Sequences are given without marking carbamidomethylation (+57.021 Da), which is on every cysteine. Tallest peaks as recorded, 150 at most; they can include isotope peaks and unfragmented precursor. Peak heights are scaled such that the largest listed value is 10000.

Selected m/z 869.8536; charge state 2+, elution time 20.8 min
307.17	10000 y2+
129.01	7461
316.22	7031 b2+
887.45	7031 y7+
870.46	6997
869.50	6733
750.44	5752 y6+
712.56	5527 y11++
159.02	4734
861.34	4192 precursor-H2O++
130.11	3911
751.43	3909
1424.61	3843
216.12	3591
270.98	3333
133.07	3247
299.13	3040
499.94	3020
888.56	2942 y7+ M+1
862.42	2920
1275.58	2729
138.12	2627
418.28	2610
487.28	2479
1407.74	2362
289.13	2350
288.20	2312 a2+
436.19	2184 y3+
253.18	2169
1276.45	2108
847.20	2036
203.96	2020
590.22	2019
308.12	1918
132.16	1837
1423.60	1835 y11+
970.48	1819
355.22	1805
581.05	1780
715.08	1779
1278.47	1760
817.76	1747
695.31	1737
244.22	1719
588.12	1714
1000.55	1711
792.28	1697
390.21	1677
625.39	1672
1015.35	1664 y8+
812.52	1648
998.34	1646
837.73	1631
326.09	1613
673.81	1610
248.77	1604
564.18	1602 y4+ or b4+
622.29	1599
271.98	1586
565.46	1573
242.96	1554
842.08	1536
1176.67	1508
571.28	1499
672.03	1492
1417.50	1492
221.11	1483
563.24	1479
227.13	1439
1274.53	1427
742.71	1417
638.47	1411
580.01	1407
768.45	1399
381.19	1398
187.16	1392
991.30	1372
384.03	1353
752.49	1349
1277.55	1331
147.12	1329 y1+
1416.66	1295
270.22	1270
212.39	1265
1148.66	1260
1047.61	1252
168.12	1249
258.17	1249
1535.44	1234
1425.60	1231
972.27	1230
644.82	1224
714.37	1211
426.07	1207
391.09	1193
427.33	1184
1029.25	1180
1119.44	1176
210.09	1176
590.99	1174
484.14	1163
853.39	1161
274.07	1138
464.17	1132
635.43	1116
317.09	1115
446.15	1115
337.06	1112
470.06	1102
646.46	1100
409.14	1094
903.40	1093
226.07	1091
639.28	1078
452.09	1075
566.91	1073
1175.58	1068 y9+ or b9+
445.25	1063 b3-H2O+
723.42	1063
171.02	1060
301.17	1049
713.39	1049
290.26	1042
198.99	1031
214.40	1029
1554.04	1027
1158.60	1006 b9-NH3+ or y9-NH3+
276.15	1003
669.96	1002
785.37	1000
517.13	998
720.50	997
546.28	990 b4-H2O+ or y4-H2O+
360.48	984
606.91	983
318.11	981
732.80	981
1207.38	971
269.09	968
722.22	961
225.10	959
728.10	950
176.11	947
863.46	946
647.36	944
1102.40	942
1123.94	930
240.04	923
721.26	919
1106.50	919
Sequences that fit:
#1 WEFTCQHGEQECK [almost certain, 99%]
Mass error: +2.9 ppm | Share of listed intensity explained: 21% | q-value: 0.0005 | Neutral mass: 1737.693 Da | Residues whose order the peaks leave open: W1-E2, F3-C5, G8-Q10

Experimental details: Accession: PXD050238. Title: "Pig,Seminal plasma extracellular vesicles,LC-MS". Sample origin: Sus scrofa domesticus. Recorded for this sample: strain: Yorkshire; material: seminal plasma extracellular vesicles; extract: ultracentrifugation-isolated vesicles, urea lysis, FASP trypsin digest. Protease for the digest: trypsin. Fragment spectra were generated by HCD and measured on Orbitrap Fusion. MS2 resolution: low (0.5 m/z tolerance).